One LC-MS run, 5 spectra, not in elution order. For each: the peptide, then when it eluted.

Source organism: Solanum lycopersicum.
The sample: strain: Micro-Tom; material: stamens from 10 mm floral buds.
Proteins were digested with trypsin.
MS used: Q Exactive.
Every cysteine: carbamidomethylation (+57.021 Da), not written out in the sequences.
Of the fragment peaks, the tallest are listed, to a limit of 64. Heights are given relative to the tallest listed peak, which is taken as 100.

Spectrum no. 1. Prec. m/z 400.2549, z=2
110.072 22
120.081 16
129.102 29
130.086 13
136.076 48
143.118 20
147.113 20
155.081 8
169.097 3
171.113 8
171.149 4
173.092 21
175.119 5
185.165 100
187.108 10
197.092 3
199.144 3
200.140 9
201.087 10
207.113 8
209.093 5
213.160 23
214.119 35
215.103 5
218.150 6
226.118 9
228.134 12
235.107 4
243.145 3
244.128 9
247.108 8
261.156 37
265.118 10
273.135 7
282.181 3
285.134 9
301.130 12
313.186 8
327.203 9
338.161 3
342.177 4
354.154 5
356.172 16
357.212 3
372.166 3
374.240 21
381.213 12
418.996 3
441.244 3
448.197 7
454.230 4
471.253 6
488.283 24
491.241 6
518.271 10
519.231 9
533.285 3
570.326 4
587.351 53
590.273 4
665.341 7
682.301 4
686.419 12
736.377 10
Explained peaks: y1 at 147.113, y2 at 261.156, y3 at 374.240, y4 at 488.283, y5 at 587.351, y6 at 686.419, b2 at 213.160, y1-H2O at 129.102, y1-NH3 at 130.086, y2-H2O at 243.145, y2-NH3 at 244.128, y3-NH3 at 357.212, y4-NH3 at 471.253, y5-NH3 at 570.326, a2 at 185.165, internal VV-CO at 171.149, internal VV at 199.144, internal NL-CO at 200.140, internal VN at 214.119, internal NL at 228.134, internal VVN at 313.186, internal VNL at 327.203, internal NLN at 342.177, internal VNLN at 441.244
Proposed sequence: LVVNLNK - almost certain
RT: 45.2 min

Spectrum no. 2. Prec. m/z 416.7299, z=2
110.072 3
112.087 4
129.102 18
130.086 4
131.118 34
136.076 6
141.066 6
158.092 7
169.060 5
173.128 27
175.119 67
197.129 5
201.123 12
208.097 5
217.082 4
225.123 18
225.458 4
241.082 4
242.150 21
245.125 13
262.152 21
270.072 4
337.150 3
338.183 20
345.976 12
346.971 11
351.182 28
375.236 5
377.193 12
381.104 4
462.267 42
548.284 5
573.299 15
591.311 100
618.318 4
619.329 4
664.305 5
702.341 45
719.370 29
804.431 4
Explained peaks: y1 at 175.119, y2 at 262.152, y3 at 375.236, y4 at 462.267, y5 at 591.311, y6 at 719.370, b2 at 242.150, y1-NH3 at 158.092, y2-NH3 at 245.125, y5-H2O at 573.299, y6-NH3 at 702.341, y6-H2O^2 at 351.182, b2-NH3 at 225.123, internal SI-CO at 173.128, internal SI at 201.123, internal ES at 217.082, Imm-R-NH3 at 112.087
Proposed sequence: LQESISR - almost certain
RT: 27.8 min

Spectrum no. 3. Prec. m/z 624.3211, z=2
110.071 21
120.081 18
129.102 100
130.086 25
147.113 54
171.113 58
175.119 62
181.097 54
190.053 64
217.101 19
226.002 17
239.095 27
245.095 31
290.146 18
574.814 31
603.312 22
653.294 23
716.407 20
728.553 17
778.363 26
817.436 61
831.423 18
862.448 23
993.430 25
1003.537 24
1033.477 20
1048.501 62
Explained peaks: y1 at 147.113, y5 at 603.312, y6 at 716.407, y7 at 817.436, y9 at 1003.537, b2 at 245.095, y1-H2O at 129.102, y1-NH3 at 130.086, b2-CH4SO at 181.097, a2 at 217.101
Proposed sequence: M[+15.9949]PSVTIEQAQK - almost certain
RT: 36.2 min

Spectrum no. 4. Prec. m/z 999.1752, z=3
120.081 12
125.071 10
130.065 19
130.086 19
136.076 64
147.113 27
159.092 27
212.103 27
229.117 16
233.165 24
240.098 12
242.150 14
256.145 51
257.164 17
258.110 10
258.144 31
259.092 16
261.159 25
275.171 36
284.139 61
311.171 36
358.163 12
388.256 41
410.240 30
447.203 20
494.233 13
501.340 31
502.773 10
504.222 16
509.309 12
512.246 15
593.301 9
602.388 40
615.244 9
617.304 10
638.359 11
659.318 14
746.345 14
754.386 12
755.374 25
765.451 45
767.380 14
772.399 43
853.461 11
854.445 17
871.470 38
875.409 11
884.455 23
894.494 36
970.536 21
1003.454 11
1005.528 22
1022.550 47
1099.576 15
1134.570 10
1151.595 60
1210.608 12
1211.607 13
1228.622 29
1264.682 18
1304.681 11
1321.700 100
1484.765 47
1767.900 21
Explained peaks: y1 at 147.113, y2 at 275.171, y3 at 388.256, y4 at 501.340, y5 at 602.388, y6 at 765.451, y7 at 894.494, y8 at 1022.550, y9 at 1151.595, y10 at 1264.682, y11 at 1321.700, y12 at 1484.765, y14 at 1767.900, y14^2 at 884.455, b2 at 261.159, b7 at 772.399, b8 at 871.470, b9 at 970.536, b10 at 1099.576, b11 at 1228.622, y1-NH3 at 130.086, y2-NH3 at 258.144, y8-NH3 at 1005.528, y8-H2O^2 at 502.773, y9-NH3 at 1134.570, y11-NH3 at 1304.681, b7-H2O at 754.386, b7-NH3 at 755.374, b8-H2O at 853.461, b8-NH3 at 854.445, b11-H2O at 1210.608, a2 at 233.165, internal NP at 212.103, internal VE at 229.117, internal EQ-H2O at 240.098, internal LQ at 242.150, internal PW-CO at 256.145, internal EQ at 258.110, internal EE at 259.092, internal PW at 284.139, internal PNV at 311.171, internal VEE at 358.163, internal PNVV at 410.240, internal PWY at 447.203, internal PWYG at 504.222, internal PNVVV at 509.309, internal PWYGL at 617.304, Imm-F at 120.081, Imm-Y at 136.076, Imm-W at 159.092, b11-H2O+i at 1211.607
Proposed sequence: IFSNPNVVVEEPWYGLEQEYTLLQK - almost certain
RT: 108.4 min

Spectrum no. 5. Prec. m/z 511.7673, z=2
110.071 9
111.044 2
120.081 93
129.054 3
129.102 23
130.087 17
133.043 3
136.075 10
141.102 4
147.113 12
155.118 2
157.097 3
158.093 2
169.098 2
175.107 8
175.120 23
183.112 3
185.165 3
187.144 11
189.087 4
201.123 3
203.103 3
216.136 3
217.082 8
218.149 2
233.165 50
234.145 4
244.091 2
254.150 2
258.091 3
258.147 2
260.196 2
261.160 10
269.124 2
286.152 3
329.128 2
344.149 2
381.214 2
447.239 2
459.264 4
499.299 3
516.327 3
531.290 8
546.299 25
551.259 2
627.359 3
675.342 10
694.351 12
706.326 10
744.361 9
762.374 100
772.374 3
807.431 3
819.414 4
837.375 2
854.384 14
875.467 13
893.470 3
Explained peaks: y1 at 175.120, y4 at 459.264, y5 at 546.299, y6 at 675.342, y7 at 762.374, b2 at 261.160, y1-NH3 at 158.093, y2-NH3 at 286.152, y7-H2O at 744.361, a2 at 233.165, internal GV-CO at 129.102, internal GV at 157.097, internal LS-H2O at 183.112, internal SE-CO at 189.087, internal LS at 201.123, internal SE at 217.082, Imm-F at 120.081
Proposed sequence: FLSESGVQR - almost certain
Likely also present: APCYGIADR, 2+, precursor 511.74. Ions: b2 at 169.098, b3 at 329.128, y5 at 531.290, y6 at 694.351, y7 at 854.384
RT: 37.7 min